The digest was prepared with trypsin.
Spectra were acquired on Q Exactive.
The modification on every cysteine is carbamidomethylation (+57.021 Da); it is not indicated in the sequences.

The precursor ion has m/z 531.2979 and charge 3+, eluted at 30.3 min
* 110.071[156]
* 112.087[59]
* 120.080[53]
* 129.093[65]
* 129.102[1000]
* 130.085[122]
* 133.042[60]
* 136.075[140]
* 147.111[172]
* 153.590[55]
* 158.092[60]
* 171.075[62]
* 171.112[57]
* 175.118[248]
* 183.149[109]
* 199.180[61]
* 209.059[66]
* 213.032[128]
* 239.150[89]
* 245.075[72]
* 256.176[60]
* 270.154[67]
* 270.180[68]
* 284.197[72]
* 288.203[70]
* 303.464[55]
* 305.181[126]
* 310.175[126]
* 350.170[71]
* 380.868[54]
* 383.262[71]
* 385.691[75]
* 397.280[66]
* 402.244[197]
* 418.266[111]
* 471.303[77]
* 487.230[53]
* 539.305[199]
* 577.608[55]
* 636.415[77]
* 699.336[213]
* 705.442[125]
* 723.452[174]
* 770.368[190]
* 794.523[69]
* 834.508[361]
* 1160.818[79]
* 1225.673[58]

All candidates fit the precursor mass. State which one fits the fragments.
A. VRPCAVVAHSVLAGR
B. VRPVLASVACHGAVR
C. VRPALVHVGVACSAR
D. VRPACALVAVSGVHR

Selected: B, VRPVLASVACHGAVR. Ion matches (b and y): 2 for A, 11 for B, 3 for C and 2 for D.

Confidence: 99%
Peak identities: 175.118 y1 | 402.244 y4 | 539.305 y5 | 270.154 y5^2+ | 699.336 y6 | 350.170 y6^2+ | 770.368 y7 | 385.691 y7^2+ | 256.176 b2 | 636.415 b6 | 723.452 b7 | 158.092 y1-NH3 | 239.150 b2-NH3 | 120.080 b2-NH3^2+ | 705.442 b7-H2O | 284.197 internal VLA | 110.071 imm(H) | 112.087 imm(R-NH3) | 133.042 imm(C(cam))